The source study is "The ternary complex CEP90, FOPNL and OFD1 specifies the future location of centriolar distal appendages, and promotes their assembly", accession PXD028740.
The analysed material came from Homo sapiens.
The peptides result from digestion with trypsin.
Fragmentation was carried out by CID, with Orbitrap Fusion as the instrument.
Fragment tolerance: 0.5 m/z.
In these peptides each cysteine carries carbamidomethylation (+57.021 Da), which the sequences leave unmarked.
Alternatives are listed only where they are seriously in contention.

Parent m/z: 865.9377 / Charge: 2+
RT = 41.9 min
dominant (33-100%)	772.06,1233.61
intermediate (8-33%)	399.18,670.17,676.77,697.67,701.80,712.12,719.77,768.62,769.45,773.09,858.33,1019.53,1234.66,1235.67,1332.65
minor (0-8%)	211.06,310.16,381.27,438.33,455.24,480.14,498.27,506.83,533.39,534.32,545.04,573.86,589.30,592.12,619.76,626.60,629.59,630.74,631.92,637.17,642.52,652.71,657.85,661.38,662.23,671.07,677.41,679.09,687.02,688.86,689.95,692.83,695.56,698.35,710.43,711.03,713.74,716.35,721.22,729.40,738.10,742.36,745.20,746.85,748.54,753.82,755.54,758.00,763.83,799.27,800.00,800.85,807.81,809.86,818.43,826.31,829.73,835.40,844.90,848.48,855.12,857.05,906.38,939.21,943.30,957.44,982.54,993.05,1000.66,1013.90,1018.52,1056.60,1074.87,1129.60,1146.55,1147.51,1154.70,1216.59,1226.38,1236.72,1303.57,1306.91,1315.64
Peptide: TSPLVSQNNEQGSTLR
Match probability: 90%
Close rivals: none
Chemical formula: C70H119N23O28
Explained intensity: 32%
Protein: Probable JmjC domain-containing histone demethylation protein 2C (JMJD1C, Q15652)
Position in protein: 2052-2067
Measured neutral mass: 1729.861 Da
Order not shown by the fragments: T1-S2, P3-L4, N8-E10, G12-R16
Peak identities:
772.06: y14++
1233.61: y11
1332.65: y12
399.18: b4
1234.66: y11 M+1
1146.55: y10
498.27: b5
533.39: y5
661.38: y6
1216.59: y11-NH3
1018.52: y9
381.27: b4-H2O
1315.64: y12-NH3
1147.51: y10 M+1